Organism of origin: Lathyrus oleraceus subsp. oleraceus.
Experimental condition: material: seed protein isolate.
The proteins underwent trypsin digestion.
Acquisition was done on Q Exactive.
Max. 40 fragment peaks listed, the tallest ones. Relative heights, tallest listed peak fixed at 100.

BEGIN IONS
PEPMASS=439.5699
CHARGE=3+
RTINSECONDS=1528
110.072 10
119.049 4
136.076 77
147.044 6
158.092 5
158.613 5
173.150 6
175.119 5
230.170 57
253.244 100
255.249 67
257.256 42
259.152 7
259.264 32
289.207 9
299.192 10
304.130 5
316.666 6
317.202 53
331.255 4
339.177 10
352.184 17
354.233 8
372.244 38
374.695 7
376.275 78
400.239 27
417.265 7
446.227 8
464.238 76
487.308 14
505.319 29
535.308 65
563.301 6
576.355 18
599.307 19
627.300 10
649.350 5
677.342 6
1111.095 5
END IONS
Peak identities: 136.076 [imm(Y)] | 230.170 [intact tag] | 289.207 [a1] | 317.202 [b1] | 376.275 [y1] | 400.239 [b2-CH4SO] | 446.227 [b2-H2O] | 464.238 [b2] | 487.308 [y2-H2O] | 505.319 [y2] | 563.301 [b3-CH4SO] | 576.355 [y3] | 599.307 [a3] | 627.300 [b3] | 677.342 [b4-CH4SO]
Peptide call: [+229.1629]-SM[+15.9949]YNAEK[+229.1629] (0.99)
Mods: a TMT 6/10/11-plex tag on the N-terminus, oxidation on M2 and a TMT 6/10/11-plex tag on K7
Formula: C51[13C]8H95N11[15N]2O18S
Calculated monoisotopic mass: 1315.6848 Da
Precursor mass error: +2.3 ppm
Share of listed intensity explained: 51%
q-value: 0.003
Measured neutral mass: 1315.688 Da